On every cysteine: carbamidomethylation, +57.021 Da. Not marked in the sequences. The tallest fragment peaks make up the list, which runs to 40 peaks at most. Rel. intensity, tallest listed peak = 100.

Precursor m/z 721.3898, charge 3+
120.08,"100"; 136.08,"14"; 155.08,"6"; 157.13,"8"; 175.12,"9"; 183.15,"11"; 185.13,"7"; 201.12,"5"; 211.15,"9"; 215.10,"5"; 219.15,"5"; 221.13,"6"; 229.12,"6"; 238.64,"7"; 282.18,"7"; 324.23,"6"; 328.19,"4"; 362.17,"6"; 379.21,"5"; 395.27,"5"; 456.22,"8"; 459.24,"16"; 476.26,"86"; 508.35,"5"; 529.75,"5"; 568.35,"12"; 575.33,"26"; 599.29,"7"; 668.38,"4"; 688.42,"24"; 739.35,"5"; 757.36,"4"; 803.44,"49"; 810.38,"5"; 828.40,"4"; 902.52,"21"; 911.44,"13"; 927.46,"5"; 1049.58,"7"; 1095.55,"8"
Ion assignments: 120.08: immonium F, 155.08: internal PG, 157.13: a2, 175.12: y1, 183.15: internal PI-CO, 185.13: b2, 201.12: internal DL-CO, 211.15: internal PI, 215.10: internal VD, 229.12: internal DL, 238.64: y4^2, 282.18: b3, 324.23: internal PIL, 328.19: internal VDL, 362.17: internal FVD, 379.21: y3, 395.27: b4, 459.24: y4-NH3, 476.26: y4, 508.35: b5, 575.33: y5, 599.29: internal PILCD, 668.38: b6, 688.42: y6, 803.44: y7, 902.52: y8, 1049.58: y9, 1095.55: b11-H2O
Sequences that fit:
#1 LAPILCDGTATFVDLVPGFR (90%)
Modifications: only the fixed ones; Chemical formula: C99H156N24O28S; Calculated mass: 2161.1242 Da; Bonds covered: 13 of 19; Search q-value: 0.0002; Organism: Homo sapiens; Neutral mass: 2161.148 Da; Order not shown by the fragments: L1-A2, D7-T11, G18-F19

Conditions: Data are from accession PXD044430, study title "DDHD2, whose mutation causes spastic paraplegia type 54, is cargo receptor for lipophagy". This one is from Homo sapiens. The sample: strain: 293T; material: cell lysate; genotype: FLAG-DDHD2 overexpression; treatment: oleic acid; extract: anti-FLAG immunoprecipitation. Digestion was done with trypsin. Setup: Orbitrap Fusion Lumos, HCD.